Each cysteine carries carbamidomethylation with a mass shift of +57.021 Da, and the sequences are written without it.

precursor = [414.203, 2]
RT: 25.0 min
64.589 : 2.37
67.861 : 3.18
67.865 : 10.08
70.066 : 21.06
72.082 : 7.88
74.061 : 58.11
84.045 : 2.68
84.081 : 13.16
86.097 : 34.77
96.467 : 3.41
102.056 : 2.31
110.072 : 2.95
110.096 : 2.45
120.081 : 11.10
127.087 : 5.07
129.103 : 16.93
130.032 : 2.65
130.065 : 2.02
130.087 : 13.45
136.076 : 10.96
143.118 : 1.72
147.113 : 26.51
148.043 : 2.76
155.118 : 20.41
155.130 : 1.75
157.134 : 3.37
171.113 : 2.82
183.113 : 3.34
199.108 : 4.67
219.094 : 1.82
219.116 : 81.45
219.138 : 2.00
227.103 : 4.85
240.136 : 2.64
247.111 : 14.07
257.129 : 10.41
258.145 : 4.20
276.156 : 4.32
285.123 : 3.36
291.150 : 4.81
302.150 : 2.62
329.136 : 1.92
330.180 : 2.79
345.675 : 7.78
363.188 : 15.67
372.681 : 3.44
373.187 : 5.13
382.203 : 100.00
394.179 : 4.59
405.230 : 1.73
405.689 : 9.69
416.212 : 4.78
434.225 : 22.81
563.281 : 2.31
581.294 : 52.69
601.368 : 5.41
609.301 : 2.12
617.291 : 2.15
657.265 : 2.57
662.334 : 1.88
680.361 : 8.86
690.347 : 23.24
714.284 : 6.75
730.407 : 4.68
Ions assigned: 147.113: y(1), 276.156: y(2), 363.188: y(3), 434.225: y(4), 581.294: y(5), 291.150: y(5)(2+), 680.361: y(6), 247.111: b(2), 394.179: b(3), 129.103: y(1)-H2O, 130.087: y(1)-NH3, 258.145: y(2)-H2O, 416.212: y(4)-H2O, 563.281: y(5)-H2O, 183.113: b(2)-CH4SO, 330.180: b(3)-CH4SO, 617.291: b(6)-CH4SO, 219.116: a(2), 382.203: prec-CH4SO(2+), 405.689: prec-NH3(2+), 72.082: V immonium, 84.045: E-H2O immonium, 84.081: K-NH3 immonium, 102.056: E immonium, 120.081: F immonium
First choice: M[+15.9949]VFASEK - 99%
Modifications: oxidation on M1; Elemental formula: C36H58N8O12S; Measured neutral mass: 826.391 Da

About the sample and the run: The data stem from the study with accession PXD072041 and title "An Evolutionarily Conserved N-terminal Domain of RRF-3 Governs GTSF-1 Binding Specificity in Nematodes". The study's record names Caenorhabditis briggsae and Pristionchus pacificus. Experimental condition: material: whole animals (gravid adults); genotype: wild type; treatment: IgG control (rabbit IgG); time: adult; extract: immunoprecipitation. The sample was digested using trypsin. Spectra from Q Exactive Plus, fragmentation method HCD.